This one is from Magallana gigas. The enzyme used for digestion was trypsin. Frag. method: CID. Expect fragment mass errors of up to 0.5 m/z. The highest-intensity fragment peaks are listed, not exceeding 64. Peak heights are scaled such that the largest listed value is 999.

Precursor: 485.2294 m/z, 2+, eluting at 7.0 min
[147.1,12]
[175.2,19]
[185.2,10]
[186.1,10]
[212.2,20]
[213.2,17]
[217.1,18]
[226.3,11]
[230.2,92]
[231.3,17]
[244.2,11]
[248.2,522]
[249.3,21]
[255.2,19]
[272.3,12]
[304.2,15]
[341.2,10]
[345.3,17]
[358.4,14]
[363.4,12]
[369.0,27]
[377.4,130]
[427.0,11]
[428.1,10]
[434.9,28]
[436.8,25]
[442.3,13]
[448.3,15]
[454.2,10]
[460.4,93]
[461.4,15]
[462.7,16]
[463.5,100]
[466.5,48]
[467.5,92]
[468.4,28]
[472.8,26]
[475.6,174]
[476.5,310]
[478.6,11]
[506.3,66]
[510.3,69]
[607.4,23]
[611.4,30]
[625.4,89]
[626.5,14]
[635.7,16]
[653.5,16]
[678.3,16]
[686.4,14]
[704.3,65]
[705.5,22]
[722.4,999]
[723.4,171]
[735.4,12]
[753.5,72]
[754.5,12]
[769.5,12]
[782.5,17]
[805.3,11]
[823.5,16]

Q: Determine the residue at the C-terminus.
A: Lysine, K.

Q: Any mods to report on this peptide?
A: No, none.

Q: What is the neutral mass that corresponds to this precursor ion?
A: With 1.00728 as the proton mass, (m/z − 1.00728) × 2 = 968.444 Da.

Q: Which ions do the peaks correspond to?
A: {"y(2)": 248.2, "y(4)": 510.3, "y(5)": 625.4, "y(6)": 753.5, "y(6)++": 377.4, "y(7)++": 434.9, "b(4)": 460.4, "b(6)": 722.4, "y(2)-H2O": 230.2, "b(6)-H2O": 704.3, "precursor-H2O++": 476.5, "b(4) isotope": 461.4, "y(5) isotope": 626.5, "b(6) isotope": 723.4, "y(6) isotope": 754.5}

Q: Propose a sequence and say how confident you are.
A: TDKDFDTK, 99%